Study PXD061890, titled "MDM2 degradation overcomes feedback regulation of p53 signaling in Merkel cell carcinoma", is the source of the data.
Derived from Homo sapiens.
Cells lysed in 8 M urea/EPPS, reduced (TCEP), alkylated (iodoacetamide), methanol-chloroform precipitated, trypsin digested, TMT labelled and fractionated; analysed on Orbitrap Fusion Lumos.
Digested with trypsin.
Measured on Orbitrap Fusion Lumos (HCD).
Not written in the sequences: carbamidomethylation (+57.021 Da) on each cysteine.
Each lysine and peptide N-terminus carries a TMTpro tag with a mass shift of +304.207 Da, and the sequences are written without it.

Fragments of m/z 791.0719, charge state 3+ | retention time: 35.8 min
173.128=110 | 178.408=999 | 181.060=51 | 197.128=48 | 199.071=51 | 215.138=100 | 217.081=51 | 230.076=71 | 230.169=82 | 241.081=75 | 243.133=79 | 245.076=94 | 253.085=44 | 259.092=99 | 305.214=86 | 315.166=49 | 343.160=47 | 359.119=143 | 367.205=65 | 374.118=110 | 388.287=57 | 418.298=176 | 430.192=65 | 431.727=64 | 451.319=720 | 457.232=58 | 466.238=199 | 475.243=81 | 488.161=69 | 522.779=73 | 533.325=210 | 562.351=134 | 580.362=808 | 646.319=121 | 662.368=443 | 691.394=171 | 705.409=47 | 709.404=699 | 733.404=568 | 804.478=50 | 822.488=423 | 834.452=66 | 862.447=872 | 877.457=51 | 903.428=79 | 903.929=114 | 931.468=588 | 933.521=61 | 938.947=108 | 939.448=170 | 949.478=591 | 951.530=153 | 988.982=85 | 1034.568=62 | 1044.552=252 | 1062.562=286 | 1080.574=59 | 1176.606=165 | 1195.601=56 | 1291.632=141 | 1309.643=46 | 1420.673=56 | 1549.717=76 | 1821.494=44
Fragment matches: 451.319 y1, 580.362 y2, 709.404 y3, 822.488 y4, 951.530 y5, 1080.574 y6, 1195.601 y7, 1309.643 y8, 418.298 b1, 533.325 b2, 662.368 b3, 733.404 b4, 862.447 b5, 949.478 b6, 1062.562 b7, 1176.606 b8, 1291.632 b9, 1420.673 b10, 1549.717 b11, 562.351 y2-H2O, 691.394 y3-H2O, 804.478 y4-H2O, 933.521 y5-H2O, 646.319 y8-H2O^2, 931.468 b6-H2O, 1044.552 b7-H2O, 705.409 a4, 834.452 a5, 1034.568 a7, 199.071 ES-H2O internal, 215.138 EL-CO internal, 217.081 ES internal, 230.076 ND internal, 241.081 EE-H2O internal, 243.133 EL internal, 245.076 DE internal, 259.092 EE internal, 315.166 SLN internal, 343.160 LND internal, 359.119 NDE internal, 374.118 DEE internal, 430.192 SLND internal, 488.161 NDEE internal, 305.214 whole tag
Matches: {"IDEAESLNDEELEEK": "99%"}
Mods: only the fixed ones | Elemental formula: C88[13C]14H165N19[15N]4O40 | Monoisotopic mass: 2370.1935 Da | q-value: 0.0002 | Source protein: SWI/SNF-related matrix-associated actin-dependent regulator of chromatin subfamily A member 5 (SMARCA5, O60264) | Organism: Homo sapiens | Neutral mass: 2370.194 Da | Order taken from the database: none